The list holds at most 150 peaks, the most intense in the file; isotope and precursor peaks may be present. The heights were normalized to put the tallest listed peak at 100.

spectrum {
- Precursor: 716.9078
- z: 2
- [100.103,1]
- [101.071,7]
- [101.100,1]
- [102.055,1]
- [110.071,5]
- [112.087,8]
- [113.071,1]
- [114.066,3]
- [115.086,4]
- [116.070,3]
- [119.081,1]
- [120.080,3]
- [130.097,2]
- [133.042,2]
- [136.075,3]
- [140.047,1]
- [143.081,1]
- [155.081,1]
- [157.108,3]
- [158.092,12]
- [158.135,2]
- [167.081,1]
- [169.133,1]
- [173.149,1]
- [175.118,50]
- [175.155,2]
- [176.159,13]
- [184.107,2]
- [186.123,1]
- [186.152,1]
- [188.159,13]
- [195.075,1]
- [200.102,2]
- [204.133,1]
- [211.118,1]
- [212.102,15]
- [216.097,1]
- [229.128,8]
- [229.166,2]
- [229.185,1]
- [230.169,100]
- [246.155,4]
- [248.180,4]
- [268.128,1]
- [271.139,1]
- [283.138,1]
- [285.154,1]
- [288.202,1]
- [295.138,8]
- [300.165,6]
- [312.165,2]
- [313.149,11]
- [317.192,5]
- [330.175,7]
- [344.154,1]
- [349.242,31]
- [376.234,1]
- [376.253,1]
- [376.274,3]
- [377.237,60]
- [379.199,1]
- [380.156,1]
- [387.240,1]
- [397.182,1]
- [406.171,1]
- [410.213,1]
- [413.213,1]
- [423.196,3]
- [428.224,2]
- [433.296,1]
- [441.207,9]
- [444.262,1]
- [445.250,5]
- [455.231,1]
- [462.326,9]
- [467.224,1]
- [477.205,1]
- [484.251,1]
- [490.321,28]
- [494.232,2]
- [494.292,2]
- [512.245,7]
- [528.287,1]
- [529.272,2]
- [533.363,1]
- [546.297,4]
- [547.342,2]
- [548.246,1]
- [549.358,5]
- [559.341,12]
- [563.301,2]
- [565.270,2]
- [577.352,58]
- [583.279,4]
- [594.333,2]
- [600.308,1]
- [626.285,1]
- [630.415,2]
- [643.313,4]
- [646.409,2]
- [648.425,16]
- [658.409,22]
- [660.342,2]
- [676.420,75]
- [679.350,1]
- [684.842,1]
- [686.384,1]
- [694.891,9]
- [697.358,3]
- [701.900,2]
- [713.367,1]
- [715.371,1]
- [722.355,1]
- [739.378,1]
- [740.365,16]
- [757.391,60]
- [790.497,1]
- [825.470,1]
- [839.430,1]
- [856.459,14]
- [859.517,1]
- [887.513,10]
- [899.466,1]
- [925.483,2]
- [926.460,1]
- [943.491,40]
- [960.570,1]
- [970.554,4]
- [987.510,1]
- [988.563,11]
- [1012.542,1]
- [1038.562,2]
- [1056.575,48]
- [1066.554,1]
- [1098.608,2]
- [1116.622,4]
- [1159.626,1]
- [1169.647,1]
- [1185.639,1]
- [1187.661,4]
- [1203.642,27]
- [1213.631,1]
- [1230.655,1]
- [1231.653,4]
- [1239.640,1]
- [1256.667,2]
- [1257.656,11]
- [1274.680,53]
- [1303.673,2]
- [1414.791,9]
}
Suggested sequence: (+229.16)-FLSVPNTQAAR, 99%
PTMs: a TMT 6/10/11-plex tag on the N-terminus
Elemental formula: C61[13C]4H106N17[15N]O18
Error: -1.9 ppm
Matched intensity: 76%
Order not fixed by the main ion series: none
Explained peaks:
ion	m/z
tag ion	230.169
b4	676.420
b1	377.237
y7	757.391
b3	577.352
y1	175.118
y10	1056.575
y9	943.491
a1	349.242
b2	490.321
b4-H2O	658.409
a4	648.425
y7-NH3	740.365
internal PN	212.102
y8	856.459
y1-NH3	158.092
b3-H2O	559.341
internal PNT	313.149
b7	988.563
b6	887.513
internal PNTQ	441.207
a2	462.326
internal PNT-H2O	295.138
y2-NH3	229.128
R-NH3 immonium	112.087
internal PNTQA	512.245
Q immonium	101.071
y3-NH3	300.165
y3	317.192
y4	445.250
a3	549.358
y2	246.155
internal AA-CO	115.086
b8	1116.622
y6-NH3	643.313
y5	546.297
b7-H2O	970.554
b9	1187.661
internal PNTQAA	583.279
F immonium	120.080
y1-H2O	157.108
y5-NH3	529.272
b8-H2O	1098.608
internal PN-CO	184.107
y10-H2O	1038.562
internal QA	200.102
y9-H2O	925.483
y6	660.342
y4-NH3	428.224
a6	859.517
internal AA	143.081
y8-NH3	839.430
internal NT	216.097
y5-H2O	528.287
y7(2+)	379.199
y9-NH3	926.460
a7	960.570
internal QAA	271.139
internal NTQ	344.154
y7-H2O	739.378
b9-H2O	1169.647

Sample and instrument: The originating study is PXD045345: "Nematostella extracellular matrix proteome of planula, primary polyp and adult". Organism(s): Nematostella vectensis. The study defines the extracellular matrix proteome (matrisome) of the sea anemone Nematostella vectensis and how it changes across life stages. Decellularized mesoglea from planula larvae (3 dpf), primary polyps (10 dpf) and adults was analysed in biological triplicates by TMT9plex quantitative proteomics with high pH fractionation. Conditions of this sample: material: decellularized mesoglea (extracellular matrix). Digested with trypsin. Tandem mass spectra were obtained on Q Exactive.